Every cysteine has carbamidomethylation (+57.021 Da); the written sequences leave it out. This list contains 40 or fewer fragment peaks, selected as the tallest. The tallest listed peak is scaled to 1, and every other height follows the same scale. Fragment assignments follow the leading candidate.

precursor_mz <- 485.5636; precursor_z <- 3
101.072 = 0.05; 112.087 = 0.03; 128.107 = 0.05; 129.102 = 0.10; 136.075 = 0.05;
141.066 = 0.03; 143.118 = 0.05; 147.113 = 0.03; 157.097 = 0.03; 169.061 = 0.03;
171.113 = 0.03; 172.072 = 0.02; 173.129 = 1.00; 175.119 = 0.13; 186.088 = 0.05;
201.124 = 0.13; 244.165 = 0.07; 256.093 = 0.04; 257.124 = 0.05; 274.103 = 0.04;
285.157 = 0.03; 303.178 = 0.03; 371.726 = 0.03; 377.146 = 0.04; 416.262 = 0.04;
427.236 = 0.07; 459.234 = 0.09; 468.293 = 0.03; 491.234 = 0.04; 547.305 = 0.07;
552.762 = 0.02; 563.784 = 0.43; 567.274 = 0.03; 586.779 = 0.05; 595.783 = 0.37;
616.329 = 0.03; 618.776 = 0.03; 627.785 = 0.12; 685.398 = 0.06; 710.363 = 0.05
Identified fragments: 175.119 y1 | 491.234 y7^2+ | 627.785 y10^2+ | 201.124 b2 | 459.234 y7-CH4SO^2+ | 595.783 y10-CH4SO^2+ | 618.776 y10-H2O^2+ | 173.129 a2 | 256.093 int. GTD-H2O | 274.103 int. GTD | 112.087 imm(R-NH3)
Top candidate: SLGTDLM(+15.99)NEM(+15.99)RR
Probability: 90%
Modifications: oxidation on M7 and oxidation on M10; Chemical formula: C56H99N19O22S2; Theoretical neutral mass: 1453.6653 Da; Mass error: +2.5 ppm; Bonds covered: 3 of 11; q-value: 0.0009; Protein match: Integrin beta-1 (Itgb1, P09055); Measured neutral mass: 1453.669 Da

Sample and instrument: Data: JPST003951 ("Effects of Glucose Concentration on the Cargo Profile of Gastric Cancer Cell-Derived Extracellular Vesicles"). The specimen is from Mus musculus. The peptides result from digestion with trypsin. The instrument in this experiment was Q Exactive.